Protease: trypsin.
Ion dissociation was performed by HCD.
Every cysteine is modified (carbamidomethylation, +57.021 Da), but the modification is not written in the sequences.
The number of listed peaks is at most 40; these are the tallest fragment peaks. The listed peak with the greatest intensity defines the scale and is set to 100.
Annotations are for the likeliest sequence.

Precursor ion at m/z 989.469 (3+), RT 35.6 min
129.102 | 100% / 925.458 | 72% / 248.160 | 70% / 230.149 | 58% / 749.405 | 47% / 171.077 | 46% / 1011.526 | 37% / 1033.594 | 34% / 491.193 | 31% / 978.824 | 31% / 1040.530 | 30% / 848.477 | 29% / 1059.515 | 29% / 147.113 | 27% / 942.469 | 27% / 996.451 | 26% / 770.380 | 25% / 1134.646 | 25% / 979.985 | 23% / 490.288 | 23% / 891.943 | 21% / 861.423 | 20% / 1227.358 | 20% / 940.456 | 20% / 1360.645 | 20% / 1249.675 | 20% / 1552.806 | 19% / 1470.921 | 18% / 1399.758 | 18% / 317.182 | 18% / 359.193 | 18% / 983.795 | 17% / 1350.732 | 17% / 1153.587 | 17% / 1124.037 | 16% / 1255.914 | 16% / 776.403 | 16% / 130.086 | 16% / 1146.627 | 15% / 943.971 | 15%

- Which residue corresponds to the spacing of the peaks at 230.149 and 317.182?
  Observed difference: 87.033. Matching residue: serine (S). Residue mass: 87.032.

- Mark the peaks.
  m/z 129.102: y1-H2O
m/z 130.086: y1-NH3
m/z 147.113: y1
m/z 230.149: b2
m/z 248.160: y2
m/z 317.182: b3
m/z 359.193: y3-H2O
m/z 490.288: y4
m/z 749.405: y7
m/z 776.403: y15 2+
m/z 848.477: y8
m/z 891.943: y18 2+
m/z 942.469: y19 2+
m/z 983.795: precursor-NH3 3+
m/z 996.451: b9
m/z 1033.594: y10
m/z 1059.515: y21 2+
m/z 1124.037: y22 2+
m/z 1134.646: y11
m/z 1249.675: y12
m/z 1350.732: y13

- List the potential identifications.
  TKSCSGVEFSTSGSSNTDTGKVTGTLETK
Confidence: firm

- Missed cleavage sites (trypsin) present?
  2 (after K2 and K21).

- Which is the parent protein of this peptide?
  Non-selective voltage-gated ion channel VDAC2 (VDAC2, P45880), residues 44 to 72.